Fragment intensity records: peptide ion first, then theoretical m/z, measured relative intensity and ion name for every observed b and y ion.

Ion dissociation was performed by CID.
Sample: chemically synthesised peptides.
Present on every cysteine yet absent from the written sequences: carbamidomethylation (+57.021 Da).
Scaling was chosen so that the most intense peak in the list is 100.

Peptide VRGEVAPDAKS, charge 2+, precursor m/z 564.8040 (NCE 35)
BEGIN PEAKS
- {234.145, 5} = y(2)+
- {256.177, 1} = b(2)+
- {305.182, 27} = y(3)+
- {355.203, 1} = b(7)++
- {412.717, 17} = b(8)++
- {442.241, 4} = b(4)+
- {448.235, 4} = b(9)++
- {512.283, 8} = b(10)++
- {515.270, 1} = y(10)++
- {517.262, 14} = y(5)+
- {541.309, 14} = b(5)+
- {588.299, 3} = y(6)+
- {612.346, 64} = b(6)+
- {687.367, 2} = y(7)+
- {709.399, 2} = b(7)+
- {824.426, 100} = b(8)+
- {873.431, 3} = y(9)+
- {895.463, 82} = b(9)+
END PEAKS

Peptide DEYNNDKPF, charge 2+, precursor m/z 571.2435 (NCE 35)
BEGIN PEAKS
- {245.077, 43} = b(2)+
- {263.139, 100} = y(2)+
- {367.677, 1} = y(6)++
- {391.234, 22} = y(3)+
- {408.140, 19} = b(3)+
- {440.178, 13} = b(7)++
- {449.209, 68} = y(7)++
- {488.704, 13} = b(8)++
- {506.261, 24} = y(4)+
- {513.730, 15} = y(8)++
- {522.183, 17} = b(4)+
- {620.304, 26} = y(5)+
- {636.226, 17} = b(5)+
- {734.347, 64} = y(6)+
- {751.253, 31} = b(6)+
- {879.348, 78} = b(7)+
- {897.410, 75} = y(7)+
END PEAKS

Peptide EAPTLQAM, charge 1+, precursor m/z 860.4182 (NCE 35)
BEGIN PEAKS
- {349.154, 7} = y(3)+
- {462.238, 2} = y(4)+
- {512.271, 12} = b(5)+
- {563.286, 1} = y(5)+
- {640.330, 36} = b(6)+
- {660.339, 100} = y(6)+
- {711.367, 60} = b(7)+
- {731.376, 1} = y(7)+
END PEAKS

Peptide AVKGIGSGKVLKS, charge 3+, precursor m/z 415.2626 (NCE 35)
BEGIN PEAKS
- {171.113, 13} = b(2)+
- {234.145, 5} = y(2)+
- {287.700, 2} = y(5)++
- {299.208, 6} = b(3)+
- {307.187, 4} = b(7)++
- {316.211, 3} = y(6)++
- {335.698, 2} = b(8)++
- {347.229, 13} = y(3)+
- {356.229, 6} = b(4)+
- {359.727, 4} = y(7)++
- {388.237, 9} = y(8)++
- {399.745, 9} = b(9)++
- {444.779, 4} = y(9)++
- {446.297, 10} = y(4)+
- {449.279, 6} = b(10)++
- {469.313, 9} = b(5)+
- {473.290, 35} = y(10)++
- {505.821, 19} = b(11)++
- {526.335, 9} = b(6)+
- {537.338, 100} = y(11)++
- {569.869, 29} = b(12)++
- {574.392, 2} = y(5)+
- {586.872, 3} = y(12)++
- {613.367, 5} = b(7)+
- {631.414, 2} = y(6)+
- {670.388, 7} = b(8)+
- {775.467, 3} = y(8)+
- {798.483, 2} = b(9)+
- {897.552, 2} = b(10)+
- {945.573, 2} = y(10)+
- {1010.636, 3} = b(11)+
END PEAKS

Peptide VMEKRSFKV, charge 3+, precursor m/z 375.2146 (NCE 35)
BEGIN PEAKS
- {231.116, 4} = b(2)+
- {360.159, 5} = b(3)+
- {382.742, 15} = y(6)++
- {447.264, 42} = y(7)++
- {503.779, 13} = b(8)++
- {512.784, 100} = y(8)++
END PEAKS

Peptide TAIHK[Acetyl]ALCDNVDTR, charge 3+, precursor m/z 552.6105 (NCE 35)
BEGIN PEAKS
- {173.092, 2} = b(2)+
- {175.119, 3} = y(1)+
- {276.167, 59} = y(2)+
- {286.176, 2} = b(3)+
- {302.656, 3} = y(5)++
- {332.692, 12} = b(6)++
- {360.170, 4} = y(6)++
- {389.235, 38} = b(7)++
- {391.194, 77} = y(3)+
- {423.235, 5} = b(4)+
- {440.185, 33} = y(7)++
- {469.250, 36} = b(8)++
- {490.262, 36} = y(4)+
- {496.727, 20} = y(8)++
- {526.763, 41} = b(9)++
- {532.245, 10} = y(9)++
- {583.785, 48} = b(10)++
- {593.341, 6} = b(5)+
- {604.305, 27} = y(5)+
- {617.298, 2} = y(10)++
- {633.319, 100} = b(11)++
- {664.378, 46} = b(6)+
- {685.828, 6} = y(11)++
- {690.832, 40} = b(12)++
- {719.332, 50} = y(6)+
- {741.356, 6} = b(13)++
- {742.370, 23} = y(12)++
- {777.462, 47} = b(7)+
- {879.362, 34} = y(7)+
- {937.492, 9} = b(8)+
- {992.447, 3} = y(8)+
- {1052.519, 3} = b(9)+
- {1166.562, 1} = b(10)+
END PEAKS

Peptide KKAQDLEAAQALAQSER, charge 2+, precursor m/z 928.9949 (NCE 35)
BEGIN PEAKS
- {304.162, 4} = y(2)+
- {328.234, 2} = b(3)+
- {391.194, 8} = y(3)+
- {442.745, 2} = b(8)++
- {451.738, 2} = y(8)++
- {456.293, 5} = b(4)+
- {519.252, 8} = y(4)+
- {522.775, 1} = y(10)++
- {571.320, 16} = b(5)+
- {577.812, 1} = b(11)++
- {587.297, 3} = y(11)++
- {590.289, 25} = y(5)+
- {634.354, 7} = b(12)++
- {643.839, 1} = y(12)++
- {669.872, 2} = b(13)++
- {684.404, 11} = b(6)+
- {703.373, 18} = y(6)+
- {733.902, 8} = b(14)++
- {765.381, 3} = y(14)++
- {774.410, 16} = y(7)+
- {777.418, 3} = b(15)++
- {800.900, 4} = y(15)++
- {813.446, 24} = b(7)+
- {841.939, 3} = b(16)++
- {864.947, 100} = y(16)++
- {884.484, 18} = b(8)+
- {902.469, 27} = y(8)+
- {955.521, 8} = b(9)+
- {973.506, 31} = y(9)+
- {1044.543, 44} = y(10)+
- {1083.579, 11} = b(10)+
- {1154.616, 7} = b(11)+
- {1173.586, 28} = y(11)+
- {1267.700, 14} = b(12)+
- {1286.670, 43} = y(12)+
- {1338.738, 8} = b(13)+
- {1401.697, 17} = y(13)+
- {1466.796, 5} = b(14)+
- {1529.755, 11} = y(14)+
- {1553.828, 2} = b(15)+
- {1600.792, 28} = y(15)+
- {1682.871, 6} = b(16)+
END PEAKS

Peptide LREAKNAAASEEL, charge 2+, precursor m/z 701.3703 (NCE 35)
BEGIN PEAKS
- {261.145, 5} = y(2)+
- {270.192, 10} = b(2)+
- {356.709, 5} = b(6)++
- {390.187, 4} = y(3)+
- {392.227, 3} = b(7)++
- {399.235, 10} = b(3)+
- {427.746, 5} = b(8)++
- {463.264, 9} = b(9)++
- {470.272, 17} = b(4)+
- {477.219, 7} = y(4)+
- {502.256, 1} = y(10)++
- {506.780, 2} = b(10)++
- {548.256, 21} = y(5)+
- {571.302, 45} = b(11)++
- {598.367, 35} = b(5)+
- {619.293, 14} = y(6)+
- {635.823, 100} = b(12)++
- {644.828, 46} = y(12)++
- {690.330, 3} = y(7)+
- {712.410, 15} = b(6)+
- {783.447, 29} = b(7)+
- {804.373, 5} = y(8)+
- {854.484, 59} = b(8)+
- {925.521, 80} = b(9)+
- {932.468, 6} = y(9)+
- {1003.505, 10} = y(10)+
- {1012.553, 14} = b(10)+
- {1132.548, 6} = y(11)+
- {1141.596, 13} = b(11)+
- {1270.639, 1} = b(12)+
END PEAKS

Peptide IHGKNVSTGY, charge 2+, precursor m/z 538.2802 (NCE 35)
BEGIN PEAKS
- {182.081, 2} = y(1)+
- {239.103, 3} = y(2)+
- {251.150, 28} = b(2)+
- {308.172, 2} = b(3)+
- {340.150, 3} = y(3)+
- {419.233, 4} = b(8)++
- {427.182, 5} = y(4)+
- {436.267, 3} = b(4)+
- {447.743, 5} = b(9)++
- {481.738, 100} = y(9)++
- {640.294, 2} = y(6)+
- {649.378, 11} = b(6)+
- {736.410, 8} = b(7)+
- {768.389, 2} = y(7)+
- {825.410, 81} = y(8)+
- {837.458, 4} = b(8)+
- {894.479, 2} = b(9)+
- {962.469, 2} = y(9)+
END PEAKS